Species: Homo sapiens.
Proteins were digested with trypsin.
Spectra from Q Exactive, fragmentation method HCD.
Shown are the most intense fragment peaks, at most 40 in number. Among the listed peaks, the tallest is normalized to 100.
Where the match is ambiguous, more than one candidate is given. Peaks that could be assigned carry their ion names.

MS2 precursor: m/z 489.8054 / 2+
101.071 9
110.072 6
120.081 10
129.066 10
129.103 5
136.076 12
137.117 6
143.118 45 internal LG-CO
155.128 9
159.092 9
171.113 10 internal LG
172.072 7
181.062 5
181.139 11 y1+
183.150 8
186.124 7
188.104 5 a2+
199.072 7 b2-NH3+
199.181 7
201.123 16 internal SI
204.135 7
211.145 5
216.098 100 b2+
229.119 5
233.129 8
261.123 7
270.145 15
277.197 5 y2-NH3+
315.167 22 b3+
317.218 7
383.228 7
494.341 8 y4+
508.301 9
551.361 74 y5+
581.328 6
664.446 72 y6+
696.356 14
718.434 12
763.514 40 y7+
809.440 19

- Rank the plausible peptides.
  TNVLGSILR[+6.0201] 0.99

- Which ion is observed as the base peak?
  m/z 216.098 is due to b2+, that is, the first 2 residues (TN), charge 1+.

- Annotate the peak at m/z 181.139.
  Ion y1+ is the peak at m/z 181.139: the last residue (R), charge 1+.

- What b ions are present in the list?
  b2 and b3.

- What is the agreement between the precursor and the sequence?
  -0.3 ppm, based on a calculated m/z of 489.8055.